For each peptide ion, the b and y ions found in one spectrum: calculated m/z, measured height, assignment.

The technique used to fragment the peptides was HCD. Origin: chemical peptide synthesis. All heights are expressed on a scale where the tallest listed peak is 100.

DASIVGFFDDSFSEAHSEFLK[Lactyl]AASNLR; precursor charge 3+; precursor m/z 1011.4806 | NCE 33
1878.934 ... 8 [y16+]
1731.866 ... 25 [y15+]
1644.834 ... 18 [y14+]
1515.791 ... 37 [y13+]
1444.754 ... 68 [y12+]
1323.627 ... 45 [y23++]
1307.695 ... 82 [y11+]
1274.093 ... 74 [y22++]
1245.582 ... 20 [y21++]
1220.663 ... 37 [y10+]
1172.048 ... 31 [y20++]
1098.514 ... 29 [y19++]
1091.621 ... 36 [y9+]
1041.000 ... 16 [y18++]
983.487 ... 17 [y17++]
944.552 ... 31 [y8+]
939.971 ... 7 [y16++]
866.437 ... 14 [y15++]
831.468 ... 42 [y7+]
758.399 ... 4 [y13++]
722.881 ... 14 [y12++]
631.352 ... 59 [y6+]
560.315 ... 36 [y5+]
543.277 ... 10 [b6+]
489.278 ... 27 [y4+]
486.256 ... 7 [b5+]
402.246 ... 6 [y3+]
387.187 ... 36 [b4+]
288.203 ... 11 [y2+]
274.103 ... 100 [b3+]
187.071 ... 45 [b2+]
175.119 ... 38 [y1+]

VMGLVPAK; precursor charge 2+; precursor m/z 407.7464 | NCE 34
715.417 ... 5 [y7+]
584.377 ... 16 [y6+]
527.355 ... 1 [y5+]
414.271 ... 8 [y4+]
401.222 ... 1 [b4+]
315.203 ... 100 [y3+]
288.138 ... 3 [b3+]
231.116 ... 4 [b2+]
218.150 ... 13 [y2+]
147.113 ... 17 [y1+]

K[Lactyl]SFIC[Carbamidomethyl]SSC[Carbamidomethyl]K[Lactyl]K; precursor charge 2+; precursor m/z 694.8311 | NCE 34
1188.539 ... 54 [y9+]
1042.433 ... 5 [b8+]
708.339 ... 1 [b5+]
594.773 ... 4 [y9++]
435.224 ... 48 [b3+]
347.229 ... 4 [y2+]
288.155 ... 100 [b2+]
147.113 ... 6 [y1+]

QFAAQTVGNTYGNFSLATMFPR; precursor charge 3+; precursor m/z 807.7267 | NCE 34
1675.790 ... 3 [y15+]
1403.678 ... 17 [y12+]
1240.614 ... 69 [y11+]
1183.593 ... 21 [y10+]
1181.559 ... 3 [b11+]
1069.550 ... 32 [y9+]
1018.495 ... 4 [b10+]
1002.486 ... 6 [y18++]
922.482 ... 100 [y8+]
835.449 ... 45 [y7+]
803.405 ... 4 [b8+]
746.383 ... 6 [b7+]
722.365 ... 73 [y6+]
651.328 ... 57 [y5+]
647.315 ... 8 [b6+]
550.281 ... 19 [y4+]
546.267 ... 6 [b5+]
419.240 ... 31 [y3+]
418.208 ... 12 [b4+]
347.171 ... 18 [b3+]
326.168 ... 4 [y5++]
276.134 ... 21 [b2+]
272.172 ... 32 [y2+]
175.119 ... 29 [y1+]

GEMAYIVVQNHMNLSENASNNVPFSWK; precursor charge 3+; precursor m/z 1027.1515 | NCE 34
1264.621 ... 9 [y22++]
1159.020 ... 8 [b21++]
763.414 ... 10 [y6+]
665.296 ... 6 [b6+]
664.345 ... 100 [y5+]
567.293 ... 9 [y4+]
552.212 ... 13 [b5+]
420.224 ... 25 [y3+]
389.149 ... 14 [b4+]
333.192 ... 13 [y2+]
318.112 ... 26 [b3+]
187.071 ... 21 [b2+]
147.113 ... 20 [y1+]